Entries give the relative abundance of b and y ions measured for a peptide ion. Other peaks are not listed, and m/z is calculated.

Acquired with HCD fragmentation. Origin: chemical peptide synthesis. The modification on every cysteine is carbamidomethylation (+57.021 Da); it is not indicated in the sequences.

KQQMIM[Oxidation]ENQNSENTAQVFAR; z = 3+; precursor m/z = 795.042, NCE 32
175.119 : 2307 y1
246.156 : 1153 y2
385.219 : 1538 b3
393.224 : 5771 y3
492.293 : 4614 y4
516.260 : 1153 b4
620.352 : 5000 y5
629.344 : 5000 b5
691.389 : 7690 y6
776.379 : 2693 b6
792.436 : 5385 y7
906.479 : 9999 y8
1019.465 : 2307 b8
1035.522 : 4614 y9
1122.554 : 5771 y10
1236.597 : 2693 y11
1990.896 : 1153 b17

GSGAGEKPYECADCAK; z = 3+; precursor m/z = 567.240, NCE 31
145.061 : 3999 b2
147.113 : 1100 y1
202.082 : 1200 b3
218.150 : 800 y2
273.119 : 1400 b4
362.641 : 1000 y6^2
378.181 : 2700 y3
427.163 : 200 y7^2
459.183 : 200 b6
493.208 : 2400 y4
557.221 : 2300 y9^2
564.245 : 3601 y5
621.268 : 3999 y10^2
685.789 : 800 y11^2
714.300 : 9999 y12^2
724.275 : 4799 y6
749.819 : 3701 y13^2
778.329 : 8598 y14^2
847.394 : 300 b9
853.318 : 1999 y7
976.437 : 300 b10
1016.381 : 900 y8
1113.434 : 9101 y9
1241.529 : 100 y10

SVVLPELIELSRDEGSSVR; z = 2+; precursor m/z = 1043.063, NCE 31
175.119 : 3332 y1
286.176 : 9999 b3
505.273 : 3332 y5
634.315 : 6664 y6

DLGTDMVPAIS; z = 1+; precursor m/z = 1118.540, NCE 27
219.134 : 1100 y2
387.224 : 9999 y4
502.214 : 1100 b5
633.255 : 4899 b6
732.323 : 7699 b7
900.413 : 1500 b9
1013.497 : 1800 b10

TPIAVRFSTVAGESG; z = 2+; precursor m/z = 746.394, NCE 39
163.071 : 9999 y2
199.108 : 3899 b2
292.114 : 400 y3
312.192 : 2900 b3
383.229 : 3000 b4
420.173 : 300 y5
436.753 : 1700 b8^2
482.297 : 600 b5
487.277 : 1600 b9^2
536.811 : 400 b10^2
638.398 : 1600 b6
872.499 : 2300 b8
973.547 : 4499 b9
1010.490 : 600 y10
1072.615 : 2600 b10
1109.559 : 1100 y11
1143.652 : 1300 b11
1180.596 : 2800 y12
1200.674 : 3000 b12
1293.680 : 1400 y13
1329.716 : 1000 b13

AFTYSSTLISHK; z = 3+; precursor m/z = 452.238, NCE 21
147.113 : 200 y1
219.113 : 2099 b2
242.648 : 200 y4^2
284.172 : 100 y2
299.190 : 200 y5^2
320.160 : 300 b3
371.204 : 1000 y3
393.229 : 100 y7^2
436.745 : 800 y8^2
484.288 : 1300 y4
518.277 : 1800 y9^2
568.801 : 9999 y10^2
597.372 : 500 y5
642.335 : 1100 y11^2
698.420 : 300 y6
785.452 : 500 y7
872.484 : 2199 y8
1035.547 : 200 y9

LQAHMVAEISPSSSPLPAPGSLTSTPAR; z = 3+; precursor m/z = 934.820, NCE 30
175.119 : 300 y1
343.209 : 800 y3
440.721 : 200 b8^2
444.257 : 300 y4
450.246 : 500 b4
493.767 : 6401 y10^2
497.263 : 200 b9^2
529.285 : 400 y11^2
531.289 : 700 y5
540.779 : 300 b10^2
577.812 : 1999 y12^2
581.286 : 1100 b5
589.305 : 300 b11^2
632.336 : 1200 y6
634.354 : 200 y13^2
680.355 : 1800 b6
682.880 : 300 y14^2
745.420 : 500 y7
751.392 : 1300 b7
768.380 : 300 b15^2
832.452 : 600 y8
861.955 : 400 y18^2
880.435 : 2600 b8
889.474 : 800 y9
986.527 : 6401 y10
993.519 : 2800 b9
1057.564 : 800 y11
1080.551 : 2900 b10
1154.616 : 9999 y12
1264.635 : 200 b12
1267.700 : 700 y13
1351.667 : 200 b13
1364.753 : 2700 y14
1438.699 : 400 b14
1451.785 : 200 y15
1648.836 : 400 b16